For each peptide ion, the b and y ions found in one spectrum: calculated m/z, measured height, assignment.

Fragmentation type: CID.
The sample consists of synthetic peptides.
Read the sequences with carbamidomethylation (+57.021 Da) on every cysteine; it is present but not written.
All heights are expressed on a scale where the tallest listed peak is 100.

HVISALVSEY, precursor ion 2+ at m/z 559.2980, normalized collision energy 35
182.0812	15	y1
237.1346	1	b2
311.1237	7	y2
311.1896	7	b6++
350.2187	2	b3
360.7238	47	b7++
398.1558	52	y3
404.2398	6	b8++
437.2507	1	b4
468.7611	22	b9++
497.2242	11	y4
508.2878	3	b5
610.3083	2	y5
621.3719	25	b6
681.3454	1	y6
720.4403	100	b7
768.3774	2	y7
807.4723	17	b8
881.4615	1	y8
936.5149	42	b9

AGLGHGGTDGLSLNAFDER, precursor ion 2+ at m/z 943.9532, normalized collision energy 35
299.1714	2	b4
304.1616	20	y2
412.1883	1	b10++
419.1885	1	y3
436.2303	12	b5
493.2518	5	b6
512.2463	2	b12++
550.2732	4	b7
561.2829	1	y10++
566.2569	8	y4
637.2940	7	y5
651.3209	11	b8
661.3284	4	b15++
669.3203	3	y12++
726.3417	8	y14++
734.8626	18	b16++
751.3369	16	y6
766.3478	69	b9
792.3761	34	b17++
794.8712	16	y15++
823.3693	23	b10
823.3819	23	y16++
864.4210	9	y7
879.9239	18	y17++
908.4346	8	y18++
936.4534	5	b11
951.4531	11	y8
1023.4854	6	b12
1064.5371	6	y9
1121.5586	100	y10
1136.5695	7	b13
1236.5854	29	y11
1250.6124	7	b14
1321.6495	6	b15
1337.6332	9	y12
1394.6547	12	y13
1451.6761	33	y14
1468.7179	12	b16
1583.7449	27	b17
1588.7350	1	y15
1645.7565	2	y16
1712.7875	5	b18
1758.8406	2	y17

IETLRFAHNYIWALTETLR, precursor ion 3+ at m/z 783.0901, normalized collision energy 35
243.1339	3	b2
288.2030	2	y2
307.1870	1	b5++
310.1741	2	y5++
344.1816	1	b3
389.2507	4	y3
402.2347	1	y7++
416.2398	1	b7++
457.2657	3	b4
484.7693	7	b8++
495.2744	2	y8++
518.2933	11	y4
541.7907	39	b9++
613.3668	5	b5
619.3409	28	y5
623.3224	100	b10++
633.3481	4	y10++
679.8644	94	b11++
690.3695	7	y11++
732.4250	29	y6
758.8990	24	y12++
760.4352	35	b6
772.9041	31	b12++
794.4175	5	y13++
803.4622	37	y7
808.4226	51	b13++
831.4723	13	b7
864.9647	28	b14++
867.9517	5	y14++
915.4885	15	b15++
968.5312	13	b8
980.0098	11	b16++
989.5414	89	y8
1002.5443	5	y16++
1030.5337	9	b17++
1053.0681	18	y17++
1082.5741	4	b9
1087.0757	6	b18++
1102.6255	22	y9
1117.5895	3	y18++
1245.6375	2	b10
1265.6888	7	y10
1358.7216	2	b11
1379.7318	3	y11
1516.7906	1	y12
1615.8380	1	b13
1734.8962	1	y14

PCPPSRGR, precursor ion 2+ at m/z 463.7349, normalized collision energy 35
175.1190	21	y1
232.1404	3	y2
238.1404	1	y4++
258.0907	30	b2
286.6668	4	y5++
335.1932	100	y6++
348.1683	7	b6++
355.1435	9	b3
388.2415	5	y3
415.2085	28	y7++
452.1962	11	b4
475.2736	3	y4
539.2283	5	b5
572.3263	8	y5
669.3791	60	y6
695.3293	2	b6
752.3508	13	b7
829.4097	2	y7

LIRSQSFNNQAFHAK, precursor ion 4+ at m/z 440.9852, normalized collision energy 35
147.1128	2	y1
168.0973	1	y4+++
178.1080	1	y3++
192.1419	1	b3++
218.1499	2	y2
227.1754	5	b2
234.4625	1	y6+++
235.6579	2	b4++
251.6423	1	y4++
272.4768	1	y7+++
287.1608	2	y5++
299.6872	4	b5++
310.4911	1	y8+++
343.2032	7	b6++
351.1901	1	y6++
355.2088	3	y3
383.2765	3	b3
388.5246	3	y10+++
408.2116	13	y7++
416.7374	6	b7++
465.2330	20	y8++
470.3085	2	b4
473.7589	9	b8++
502.2773	20	y4
512.2552	100	y13+++
515.2637	2	b13+++
530.7803	10	b9++
538.7672	12	y9++
538.9427	17	b14+++
549.9498	49	y14+++
573.3143	25	y5
582.2833	23	y10++
594.8096	7	b10++
598.3671	2	b5
630.3282	2	b11++
646.3126	1	y11++
685.3992	3	b6
689.8286	1	y12++
701.3729	2	y6
767.8791	1	y13++
772.3918	1	b13++
815.4158	1	y7
824.4211	1	y14++
832.4676	1	b7
929.4588	1	y8
946.5105	1	b8
1060.5535	1	b9

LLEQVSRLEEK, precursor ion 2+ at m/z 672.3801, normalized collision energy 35
227.1754	9	b2
276.1554	19	y2
356.2180	6	b3
381.2112	10	y6++
405.1980	8	y3
470.2847	7	b8++
484.2766	15	b4
494.7747	19	y8++
518.2820	11	y4
534.8060	6	b9++
559.2960	67	y9++
583.3450	16	b5
599.3273	8	b10++
615.8381	42	y10++
761.4152	64	y6
826.4781	27	b7
860.4836	38	y7
939.5622	27	b8
988.5422	28	y8
1068.6047	100	b9
1117.5848	31	y9
1197.6473	57	b10
1230.6688	2	y10

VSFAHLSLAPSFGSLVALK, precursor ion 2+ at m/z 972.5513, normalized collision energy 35
331.2340	3	y3
405.2133	1	b4
430.3024	3	y4
461.2738	2	y9++
509.8002	3	y10++
512.2847	1	b10++
542.2722	9	b5
543.3865	1	y5
545.3188	1	y11++
555.8007	1	b11++
601.8608	1	y12++
629.3350	1	b12++
630.4185	3	y6
645.3768	1	y13++
655.3562	38	b6
687.4399	4	y7
701.3617	3	b14++
742.3882	13	b7
757.9037	2	b15++
770.4483	15	y15++
805.9669	5	y16++
807.4379	6	b16++
834.5084	3	y8
855.4723	25	b8
879.5011	6	y17++
899.4985	4	b18++
921.5404	7	y9
926.5094	75	b9
1018.5931	100	y10
1023.5622	1	b10
1089.6302	65	y11
1110.5942	2	b11
1202.7144	26	y12
1257.6626	3	b12
1289.7463	69	y13
1314.6841	2	b13
1401.7162	1	b14
1402.8304	22	y14
1514.8002	2	b15
1539.8893	4	y15
1610.9265	2	y16
1613.8687	9	b16
1684.9058	6	b17
1797.9897	3	b18

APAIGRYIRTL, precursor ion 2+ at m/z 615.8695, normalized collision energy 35
233.1496	5	y2
240.1343	35	b3
283.6741	2	b6++
353.2183	23	b4
365.2057	1	b7++
389.2507	14	y3
410.2398	4	b5
411.2532	3	y6++
421.7478	1	b8++
439.7640	10	y7++
496.3060	8	y8++
499.7983	79	b9++
502.3347	24	y4
531.8246	20	y9++
550.3222	100	b10++
566.3409	19	b6
580.3510	35	y10++
665.3981	26	y5
729.4042	5	b7
821.4992	1	y6
842.4883	22	b8
878.5207	5	y7
991.6047	3	y8
998.5894	2	b9
1062.6418	2	y9
1099.6371	6	b10

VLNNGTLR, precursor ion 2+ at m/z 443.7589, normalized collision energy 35
175.1190	6	y1
213.1598	26	b2
288.2030	3	y2
327.2027	7	b3
337.6826	5	y6++
389.2507	5	y3
394.2247	14	y7++
446.2722	1	y4
498.2671	2	b5
560.3151	29	y5
599.3148	1	b6
674.3580	100	y6
712.3988	2	b7
787.4421	6	y7

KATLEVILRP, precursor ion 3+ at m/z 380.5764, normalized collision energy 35
116.0706	6	y1
151.0972	1	b3++
193.1315	5	y3++
200.1394	1	b2
249.6736	57	y4++
272.1605	25	b5++
272.1717	25	y2
299.2078	27	y5++
301.1870	3	b3
321.6947	23	b6++
385.2558	62	y3
414.2711	8	b4
434.7787	17	b8++
498.3398	52	y4
506.3135	2	y9++
512.8293	100	b9++
543.3137	51	b5
597.4083	10	y5
642.3821	72	b6
726.4509	1	y6
755.4662	6	b7
839.5349	1	y7